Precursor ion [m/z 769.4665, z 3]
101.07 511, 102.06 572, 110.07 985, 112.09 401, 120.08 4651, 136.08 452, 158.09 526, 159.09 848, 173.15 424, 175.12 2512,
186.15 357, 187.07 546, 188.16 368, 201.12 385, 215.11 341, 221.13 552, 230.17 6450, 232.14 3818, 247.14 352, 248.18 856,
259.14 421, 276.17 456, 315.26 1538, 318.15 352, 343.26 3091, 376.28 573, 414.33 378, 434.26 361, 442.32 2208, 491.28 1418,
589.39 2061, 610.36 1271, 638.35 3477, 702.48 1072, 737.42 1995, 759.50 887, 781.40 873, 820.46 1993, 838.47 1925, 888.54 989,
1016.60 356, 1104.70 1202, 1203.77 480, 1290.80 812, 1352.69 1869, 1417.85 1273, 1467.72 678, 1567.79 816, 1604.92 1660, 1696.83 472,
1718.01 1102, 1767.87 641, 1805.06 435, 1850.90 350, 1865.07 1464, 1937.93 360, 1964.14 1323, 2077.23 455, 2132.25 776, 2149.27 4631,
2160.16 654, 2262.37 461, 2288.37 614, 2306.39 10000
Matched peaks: y(1) +R 175.12; y(2) +T 276.17; y(8) 1104.70; y(9) +V 1203.77; y(10) +S 1290.80; y(13) +GEQ 1604.92; y(15) +FL 1865.07; y(16) +V 1964.14; b(1) +[TMT6plex]-L 343.26; b(2) +V 442.32; b(3) +F 589.39; b(4) +L 702.48; b(5) +G 759.50; b(6) +E 888.54; b(7) +Q 1016.60; b(13) 1805.06; y(1)-NH3 158.09; y(2)-NH3 259.14; a(1) 315.26; a(2) 414.33; precursor 2306.39; imm(Q) 101.07; imm(E) 102.06; imm(R-NH3) 112.09; imm(F) 120.08; whole tag 230.17
Candidate sequences:
* [TMT6plex]-LVFLGEQSVGK[TMT6plex]TSLITR (prob. 99%)
Modifications: a TMT 6/10/11-plex tag on the N-terminus and a TMT 6/10/11-plex tag on K11
Error: +0.1 ppm
Matched intensity: 54%
Cleavages seen: 12 of 16
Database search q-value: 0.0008
Order not fixed by the main ion series: G10-S13

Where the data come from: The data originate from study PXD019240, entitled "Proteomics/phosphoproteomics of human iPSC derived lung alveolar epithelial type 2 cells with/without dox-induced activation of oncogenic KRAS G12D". Species of origin: Homo sapiens. Conditions of this sample: strain: iPSC line with NKX2-1 GFP and SFTPC tdTomato reporters; material: iPSC-derived alveolar epithelial type 2 cells; genotype: doxycycline-inducible KRAS G12D in AAVS1; extract: whole proteome; tmt mix: doxycycline vs vehicle. Peptides were produced with trypsin as the protease. Instrument of acquisition: Q Exactive HF-X. Note that fragments of known charge are reported as if singly charged.